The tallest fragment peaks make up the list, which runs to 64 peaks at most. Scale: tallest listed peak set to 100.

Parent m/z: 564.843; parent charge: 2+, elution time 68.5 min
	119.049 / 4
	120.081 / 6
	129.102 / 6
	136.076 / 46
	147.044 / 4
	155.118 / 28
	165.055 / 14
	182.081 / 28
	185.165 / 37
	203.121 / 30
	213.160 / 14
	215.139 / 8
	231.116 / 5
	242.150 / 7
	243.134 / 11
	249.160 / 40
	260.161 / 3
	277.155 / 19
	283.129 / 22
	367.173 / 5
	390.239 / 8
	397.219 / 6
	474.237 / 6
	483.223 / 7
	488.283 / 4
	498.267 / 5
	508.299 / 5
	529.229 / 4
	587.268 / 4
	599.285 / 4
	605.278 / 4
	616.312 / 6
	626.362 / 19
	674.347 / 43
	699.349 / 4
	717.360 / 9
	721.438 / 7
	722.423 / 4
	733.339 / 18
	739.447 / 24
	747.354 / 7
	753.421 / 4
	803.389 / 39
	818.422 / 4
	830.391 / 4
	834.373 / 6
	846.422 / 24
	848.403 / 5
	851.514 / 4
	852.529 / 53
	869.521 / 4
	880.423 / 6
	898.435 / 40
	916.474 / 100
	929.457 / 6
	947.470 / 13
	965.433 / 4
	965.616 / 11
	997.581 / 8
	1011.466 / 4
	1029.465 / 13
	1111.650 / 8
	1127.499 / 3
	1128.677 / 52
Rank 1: YLLLKTHQL
Reliability: very high
Calculated mass: 1127.6703 Da | Intensity explained: 35% | Bonds covered: 8 of 8 | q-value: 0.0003 | Protein: PCI domain-containing protein 2 (PCID2, Q5JVF3) | Residues: 330-338 | Neutral mass: 1127.671 Da | Residues the ladder does not order: none
Peaks accounted for: Imm-Y at 136.076 | y2-H2O+ at 242.150 | y2-NH3+ at 243.134 | a2+ at 249.160 | y2+ at 260.161 | b2+ at 277.155 | int(THQ) at 367.173 | b3+ at 390.239 | y3+ at 397.219 | y4+ at 498.267 | y5+ at 626.362 | y6-H2O+ at 721.438 | y6-NH3+ at 722.423 | y6+ at 739.447 | b7-H2O+ at 851.514 | y7+ at 852.529 | b7+ at 869.521 | y8+ at 965.616 | b8+ at 997.581 | parent+ at 1128.677
Further peaks fit a co-eluting peptide: VMDKMQLTY (2+, m/z 564.78): y1+ at 182.081 | b2+ at 231.116 | y2+ at 283.129 | b4+ at 474.237 | b5+ at 605.278 | b6+ at 733.339 | b7+ at 846.422 | y7+ at 898.435 | b8+ at 947.470

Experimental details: The specimen is from Homo sapiens. Experimental condition: material: primary tumor tissue (rectum); clinical group: rectum adenocarcinoma; extract: HLA class I peptides (W6/32 immunoprecipitation). The analysis was done without digesting the sample with a protease. The data come from Orbitrap Ascend.